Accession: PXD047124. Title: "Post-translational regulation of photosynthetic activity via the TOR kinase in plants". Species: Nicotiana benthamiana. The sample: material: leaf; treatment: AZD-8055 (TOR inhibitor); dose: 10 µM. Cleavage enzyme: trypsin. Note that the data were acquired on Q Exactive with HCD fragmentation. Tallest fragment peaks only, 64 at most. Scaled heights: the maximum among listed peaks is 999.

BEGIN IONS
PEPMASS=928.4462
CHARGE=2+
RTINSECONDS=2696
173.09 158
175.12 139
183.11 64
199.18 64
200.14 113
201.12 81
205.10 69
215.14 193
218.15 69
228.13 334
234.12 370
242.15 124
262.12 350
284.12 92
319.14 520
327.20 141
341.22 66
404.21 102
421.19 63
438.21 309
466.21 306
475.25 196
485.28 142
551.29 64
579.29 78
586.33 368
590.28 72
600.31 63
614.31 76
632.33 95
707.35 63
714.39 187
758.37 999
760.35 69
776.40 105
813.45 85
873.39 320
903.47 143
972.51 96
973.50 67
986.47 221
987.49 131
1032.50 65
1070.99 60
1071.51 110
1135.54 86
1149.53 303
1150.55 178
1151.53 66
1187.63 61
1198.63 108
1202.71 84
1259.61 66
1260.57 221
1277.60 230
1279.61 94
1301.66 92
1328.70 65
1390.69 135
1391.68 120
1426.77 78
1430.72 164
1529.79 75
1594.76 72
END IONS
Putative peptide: [Carbamidomethyl]-GFGFIQYLDPADAGEAK
Probability: 75%
Next best: nothing close
Identified fragments:
218.15: y2
404.21: y4
475.25: y5
590.28: y6
758.37: y8
873.39: y9
986.47: y10
1149.53: y11
1277.60: y12
1390.69: y13
1594.76: y15
262.12: b2
319.14: b3
466.21: b4
579.29: b5
707.35: b6
200.14: y2-H2O
201.12: y2-NH3
1259.61: y12-H2O
1260.57: y12-NH3
234.12: a2
438.21: a4
205.10: int FG
242.15: int IQ
284.12: int DPA